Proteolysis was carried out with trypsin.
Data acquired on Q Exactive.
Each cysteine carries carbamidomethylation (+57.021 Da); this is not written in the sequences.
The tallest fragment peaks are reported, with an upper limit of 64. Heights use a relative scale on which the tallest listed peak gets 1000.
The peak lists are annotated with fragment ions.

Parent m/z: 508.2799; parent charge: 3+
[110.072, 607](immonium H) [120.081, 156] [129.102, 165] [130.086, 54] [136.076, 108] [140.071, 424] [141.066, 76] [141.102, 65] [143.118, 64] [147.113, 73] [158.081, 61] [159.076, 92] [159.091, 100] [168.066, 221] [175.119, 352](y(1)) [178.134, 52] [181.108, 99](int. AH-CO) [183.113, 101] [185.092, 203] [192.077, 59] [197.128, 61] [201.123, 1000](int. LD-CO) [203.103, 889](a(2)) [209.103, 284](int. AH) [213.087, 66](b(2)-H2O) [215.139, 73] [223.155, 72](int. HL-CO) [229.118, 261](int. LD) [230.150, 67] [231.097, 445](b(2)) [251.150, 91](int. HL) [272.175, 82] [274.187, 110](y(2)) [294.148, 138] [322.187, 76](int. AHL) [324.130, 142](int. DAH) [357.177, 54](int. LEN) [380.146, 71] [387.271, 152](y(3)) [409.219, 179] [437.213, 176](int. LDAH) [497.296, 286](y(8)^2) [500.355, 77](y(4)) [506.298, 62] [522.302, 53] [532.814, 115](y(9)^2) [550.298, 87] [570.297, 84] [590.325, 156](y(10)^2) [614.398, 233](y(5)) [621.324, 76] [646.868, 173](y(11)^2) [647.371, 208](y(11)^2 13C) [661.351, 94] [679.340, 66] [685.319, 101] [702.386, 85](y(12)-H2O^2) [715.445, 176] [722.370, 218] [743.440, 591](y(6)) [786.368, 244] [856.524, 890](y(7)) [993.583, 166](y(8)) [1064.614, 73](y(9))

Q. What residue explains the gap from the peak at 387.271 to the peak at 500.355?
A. The gap equals 113.084 and corresponds to leucine or isoleucine (L/I), which has a residue mass of 113.084.

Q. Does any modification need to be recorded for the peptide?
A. Modifications to report: none.

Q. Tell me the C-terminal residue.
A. Arginine, symbol R.

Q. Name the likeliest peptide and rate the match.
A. TELDAHLENLLVR (0.99)

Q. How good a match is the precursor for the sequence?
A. Compared with the calculated m/z (508.2790), the error amounts to +1.8 ppm.